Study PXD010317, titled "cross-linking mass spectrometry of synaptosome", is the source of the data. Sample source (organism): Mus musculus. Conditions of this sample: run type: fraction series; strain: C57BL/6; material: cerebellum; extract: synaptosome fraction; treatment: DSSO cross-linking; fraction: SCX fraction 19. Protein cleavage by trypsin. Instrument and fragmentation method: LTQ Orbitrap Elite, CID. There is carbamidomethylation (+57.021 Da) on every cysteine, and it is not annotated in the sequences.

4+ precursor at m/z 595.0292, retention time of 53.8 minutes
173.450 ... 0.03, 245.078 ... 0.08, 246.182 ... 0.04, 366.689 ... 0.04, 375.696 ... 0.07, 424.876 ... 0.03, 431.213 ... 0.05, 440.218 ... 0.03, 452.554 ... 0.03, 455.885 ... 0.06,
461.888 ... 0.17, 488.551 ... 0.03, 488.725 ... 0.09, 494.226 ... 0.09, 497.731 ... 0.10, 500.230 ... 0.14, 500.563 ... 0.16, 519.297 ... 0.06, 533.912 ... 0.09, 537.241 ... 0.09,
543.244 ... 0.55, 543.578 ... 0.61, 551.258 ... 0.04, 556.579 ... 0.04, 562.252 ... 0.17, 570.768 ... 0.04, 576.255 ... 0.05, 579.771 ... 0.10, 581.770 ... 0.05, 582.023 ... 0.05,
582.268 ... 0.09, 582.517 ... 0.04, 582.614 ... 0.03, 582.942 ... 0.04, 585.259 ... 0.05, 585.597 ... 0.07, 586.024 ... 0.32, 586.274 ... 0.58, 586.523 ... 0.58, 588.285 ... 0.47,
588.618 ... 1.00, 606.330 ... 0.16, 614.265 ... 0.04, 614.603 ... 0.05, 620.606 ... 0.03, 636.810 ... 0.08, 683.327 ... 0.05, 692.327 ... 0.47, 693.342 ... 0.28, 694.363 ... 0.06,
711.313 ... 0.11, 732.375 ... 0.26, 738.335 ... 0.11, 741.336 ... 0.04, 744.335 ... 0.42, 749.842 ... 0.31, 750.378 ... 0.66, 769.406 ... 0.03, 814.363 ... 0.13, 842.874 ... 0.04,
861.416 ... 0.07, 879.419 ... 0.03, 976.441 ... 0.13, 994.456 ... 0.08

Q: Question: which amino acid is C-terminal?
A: Lysine [K].

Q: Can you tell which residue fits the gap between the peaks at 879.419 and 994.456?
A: Gap of 115.037 observed, consistent with residue mass 115.027 for aspartate (D).

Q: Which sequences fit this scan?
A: EESRRPSVCGPQDEGSSCLVK
ID confidence: secure

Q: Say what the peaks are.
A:
246.182 → y2
519.297 → y4
606.330 → y5
750.378 → y7
375.696 → y7²⁺
879.419 → y8
440.218 → y8²⁺
994.456 → y9
497.731 → y9²⁺
551.258 → b9²⁺
579.771 → b10²⁺
692.327 → b12²⁺
461.888 → b12³⁺
749.842 → b13²⁺
500.230 → b13³⁺
814.363 → b14²⁺
543.244 → b14³⁺
842.874 → b15²⁺
562.252 → b15³⁺
711.313 → b19³⁺
744.335 → b20³⁺
732.375 → y7-H2O
366.689 → y7-H2O²⁺
861.416 → y8-H2O
431.213 → y8-H2O²⁺
976.441 → y9-H2O
488.725 → y9-H2O²⁺
570.768 → b10-H2O²⁺
683.327 → b12-H2O²⁺
741.336 → b13-NH3²⁺
245.078 → internal DE
500.563 → b13³⁺+i
543.578 → b14³⁺+i

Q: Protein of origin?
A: Leucine zipper protein 2 (Luzp2, Q8BGY3), residues 273 to 293.

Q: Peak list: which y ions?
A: y2, y4, y5, y7, y8 and y9.

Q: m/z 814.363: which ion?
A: m/z 814.363 = b14²⁺; the first 14 residues (EESRRPSVCGPQDE), charge 2+.